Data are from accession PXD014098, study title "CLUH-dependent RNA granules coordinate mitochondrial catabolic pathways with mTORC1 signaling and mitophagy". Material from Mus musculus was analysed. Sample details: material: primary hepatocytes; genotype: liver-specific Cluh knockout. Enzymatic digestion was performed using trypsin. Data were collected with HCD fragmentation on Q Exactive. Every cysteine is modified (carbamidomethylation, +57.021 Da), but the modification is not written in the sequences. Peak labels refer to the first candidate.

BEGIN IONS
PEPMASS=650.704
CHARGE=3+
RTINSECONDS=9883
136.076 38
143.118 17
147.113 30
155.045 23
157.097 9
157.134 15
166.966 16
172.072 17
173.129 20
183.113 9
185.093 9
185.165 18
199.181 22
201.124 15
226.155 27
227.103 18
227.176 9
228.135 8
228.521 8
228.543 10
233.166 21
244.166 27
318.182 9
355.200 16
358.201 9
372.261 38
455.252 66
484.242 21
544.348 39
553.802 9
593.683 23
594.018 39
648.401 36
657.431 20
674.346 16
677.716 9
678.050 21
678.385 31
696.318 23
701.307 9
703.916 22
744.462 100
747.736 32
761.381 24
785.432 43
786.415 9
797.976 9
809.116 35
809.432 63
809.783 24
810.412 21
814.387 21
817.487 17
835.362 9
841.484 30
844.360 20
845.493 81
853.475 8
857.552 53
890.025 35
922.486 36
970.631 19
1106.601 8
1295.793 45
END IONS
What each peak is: y1 147.113, b2-17 155.045, b2 172.072, internal PSGI 355.200, y3 372.261, internal PSGIQ(deam) 484.242, y5 544.348, y17^3 593.683, y17^3 M+1 594.018, y12^2 648.401, y6 657.431, y13-18^2 703.916, y7 744.462, y15^2 797.976, y16^2 841.484, y8 857.552, y17^2 890.025, y9 970.631, y12 1295.793
First choice: GNPSGIQ(deam)PDLLISLTAPKK (confidence 0.95)
Modifications: deamidation on Q7 | Formula: C87H148N22O28 | Calculated mass: 1949.0833 Da | Share of listed intensity explained: 39% | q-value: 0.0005 | Protein's organism: Mus musculus